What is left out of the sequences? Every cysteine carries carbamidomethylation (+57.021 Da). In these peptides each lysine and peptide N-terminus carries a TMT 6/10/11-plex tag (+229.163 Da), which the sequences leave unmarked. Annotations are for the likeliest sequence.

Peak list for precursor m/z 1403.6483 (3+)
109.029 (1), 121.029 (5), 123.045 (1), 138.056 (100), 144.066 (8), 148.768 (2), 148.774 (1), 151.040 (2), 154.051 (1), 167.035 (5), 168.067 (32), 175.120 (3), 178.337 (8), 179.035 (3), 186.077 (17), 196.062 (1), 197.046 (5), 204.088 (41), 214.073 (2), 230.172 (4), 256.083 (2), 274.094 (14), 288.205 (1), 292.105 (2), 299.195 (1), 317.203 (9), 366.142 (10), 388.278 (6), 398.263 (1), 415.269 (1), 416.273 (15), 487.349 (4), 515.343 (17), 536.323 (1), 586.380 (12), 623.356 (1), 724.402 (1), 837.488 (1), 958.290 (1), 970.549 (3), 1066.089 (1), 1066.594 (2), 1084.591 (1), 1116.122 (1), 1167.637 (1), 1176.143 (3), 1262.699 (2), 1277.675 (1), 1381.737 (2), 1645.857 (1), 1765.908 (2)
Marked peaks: 138.056 (HexNAc fragment oxonium), 204.088 (HexNAc oxonium), 168.067 (HexNAc-2H2O oxonium), 515.343 (b3), 186.077 (HexNAc-H2O oxonium), 416.273 (b2), 586.380 (b4), 366.142 (HexHexNAc oxonium), 317.203 (b1), 144.066 (HexNAc fragment oxonium), 388.278 (a2), 230.172 (intact tag), 487.349 (a3), 1176.143 (Y1 2+), 175.120 (y1), 970.549 (b8), 1084.591 (b10), 1277.675 (Y2 2+), 536.323 (y4), 288.205 (y2), 837.488 (y7), 724.402 (y6), 623.356 (y5), 398.263 (b2-H2O)
Candidates: {"SVVAPATDGGLNLTSTFLR plus an N-glycan near 2061 Da; its composition is open": "90%"}

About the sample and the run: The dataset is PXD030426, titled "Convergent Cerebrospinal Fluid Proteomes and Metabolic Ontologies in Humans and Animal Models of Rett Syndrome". The study's record names Homo sapiens and Rattus norvegicus. The study compares proteomes of wild type and Mecp2 knockout rat cortex, hippocampus and cerebrospinal fluid at postnatal day 25, cerebrospinal fluid of Rett syndrome patients before and after recombinant IGF-1 treatment, and LUHMES neurons carrying Mecp2 knockout or disease-associated point mutations. Tissue and cell samples were TMT-labelled; cerebrospinal fluid was measured label-free. Only two TMT pooled runs are deposited here. Digest: trypsin. Instrument used: Orbitrap Fusion Lumos. Fragmentation used: HCD.